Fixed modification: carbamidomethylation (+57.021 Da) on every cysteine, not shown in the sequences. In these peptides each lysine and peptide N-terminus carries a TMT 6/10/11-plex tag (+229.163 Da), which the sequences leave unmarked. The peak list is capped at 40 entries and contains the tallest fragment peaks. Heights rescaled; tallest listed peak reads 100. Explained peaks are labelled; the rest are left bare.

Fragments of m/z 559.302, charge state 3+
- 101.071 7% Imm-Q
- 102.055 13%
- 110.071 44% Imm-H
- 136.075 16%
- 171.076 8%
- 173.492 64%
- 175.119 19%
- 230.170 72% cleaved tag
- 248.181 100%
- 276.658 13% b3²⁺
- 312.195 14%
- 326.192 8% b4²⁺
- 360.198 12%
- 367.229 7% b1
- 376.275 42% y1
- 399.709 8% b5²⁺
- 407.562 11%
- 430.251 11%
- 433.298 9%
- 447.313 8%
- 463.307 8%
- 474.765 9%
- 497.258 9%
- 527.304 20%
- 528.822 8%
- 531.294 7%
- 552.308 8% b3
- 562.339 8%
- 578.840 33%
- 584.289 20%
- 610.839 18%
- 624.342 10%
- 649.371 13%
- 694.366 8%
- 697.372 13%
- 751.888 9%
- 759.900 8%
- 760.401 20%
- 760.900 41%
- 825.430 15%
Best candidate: HQGVM(+15.99)IGM(+15.99)GQK [strong]
Monoisotopic mass: 1674.8951 Da
Explained intensity: 27%
Organism: Sus scrofa
Neutral mass: 1674.884 Da
Residues whose order the peaks leave open: Q2-G3, I6-Q10

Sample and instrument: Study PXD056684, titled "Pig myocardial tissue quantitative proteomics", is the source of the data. Origin (species): Sus scrofa domesticus. Recorded for this sample: strain: Large White; material: myocardial tissue. The proteins had been digested by trypsin. Fragmentation by HCD; spectra measured on Orbitrap Fusion.